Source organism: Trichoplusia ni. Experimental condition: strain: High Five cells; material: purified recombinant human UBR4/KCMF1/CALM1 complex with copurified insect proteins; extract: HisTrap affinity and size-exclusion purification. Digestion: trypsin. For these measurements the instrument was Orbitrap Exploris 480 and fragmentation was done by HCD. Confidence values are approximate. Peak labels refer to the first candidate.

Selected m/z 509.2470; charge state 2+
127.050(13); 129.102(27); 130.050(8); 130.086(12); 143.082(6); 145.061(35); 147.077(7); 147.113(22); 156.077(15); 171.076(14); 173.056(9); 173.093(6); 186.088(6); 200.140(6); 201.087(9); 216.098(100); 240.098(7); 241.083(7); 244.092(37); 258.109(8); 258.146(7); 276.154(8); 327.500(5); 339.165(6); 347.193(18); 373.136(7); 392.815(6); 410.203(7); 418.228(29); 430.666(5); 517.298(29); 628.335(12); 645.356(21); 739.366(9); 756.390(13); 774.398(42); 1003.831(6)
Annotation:
y1 +K 147.113
y2 +E 276.154
y3 +A 347.193
y4 +A 418.228
y5 +V 517.298
y6 +Q 645.356
y7 +E 774.398
b1 +[Carbamidomethyl]-D 173.056
b2 +A 244.092
b3 +E 373.136
y1-H2O 129.102
y1-NH3 130.086
y2-H2O 258.146
y6-NH3 628.335
y7-H2O 756.390
a1 145.061
a2 216.098
internal-AA 143.082
internal-AE-CO 173.093
internal-AE 201.087
internal-EQ-H2O 240.098
internal-EQ 258.109
Assignment: [Carbamidomethyl]-DAEQVAAEK (85%); or D[Carbamidomethyl]AEQVAAEK (5%)
The site of the modification is ambiguous.
Modified residues: carbamidomethylation on the N-terminus; Elemental formula: C41H68N12O18; From protein: Perilipin-4-like isoform X1 (LOC113502218, A0A7E5WFK9); Position in protein: 26-34; Neutral mass: 1016.479 Da